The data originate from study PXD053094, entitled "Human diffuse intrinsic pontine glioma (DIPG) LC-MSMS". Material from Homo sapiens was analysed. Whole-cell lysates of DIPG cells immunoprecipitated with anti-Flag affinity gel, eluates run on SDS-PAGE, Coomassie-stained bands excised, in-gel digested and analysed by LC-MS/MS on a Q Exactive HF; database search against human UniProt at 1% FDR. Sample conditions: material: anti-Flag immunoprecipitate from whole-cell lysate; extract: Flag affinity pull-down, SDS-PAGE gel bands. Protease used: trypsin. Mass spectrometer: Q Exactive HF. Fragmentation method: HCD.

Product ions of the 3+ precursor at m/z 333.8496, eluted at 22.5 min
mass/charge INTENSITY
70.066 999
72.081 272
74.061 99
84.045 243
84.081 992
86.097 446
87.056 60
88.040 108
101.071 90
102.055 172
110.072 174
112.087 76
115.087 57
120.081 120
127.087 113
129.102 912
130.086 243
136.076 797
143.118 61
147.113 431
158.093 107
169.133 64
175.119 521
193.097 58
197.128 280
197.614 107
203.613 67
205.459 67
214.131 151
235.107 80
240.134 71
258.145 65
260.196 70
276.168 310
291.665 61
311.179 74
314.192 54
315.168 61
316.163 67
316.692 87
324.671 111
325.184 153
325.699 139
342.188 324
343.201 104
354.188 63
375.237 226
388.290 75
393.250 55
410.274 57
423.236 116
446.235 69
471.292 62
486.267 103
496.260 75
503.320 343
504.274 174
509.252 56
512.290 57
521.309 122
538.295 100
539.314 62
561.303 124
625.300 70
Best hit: GRQPGEVTR
Match confidence: 99%
Formula: C40H70N16O14 | Monoisotopic mass: 998.5257 Da | Backbone bonds with an ion: 7 of 8
Peak labels: 175.119 = y1; 276.168 = y2; 375.237 = y3; 504.274 = y4; 561.303 = y5; 214.131 = b2; 342.188 = b3; 496.260 = b5; 625.300 = b6; 158.093 = y1-NH3; 486.267 = y4-H2O; 314.192 = a3; 70.066 = imm(P); 72.081 = imm(V); 74.061 = imm(T); 84.045 = imm(E-H2O); 101.071 = imm(Q); 102.055 = imm(E); 112.087 = imm(R-NH3)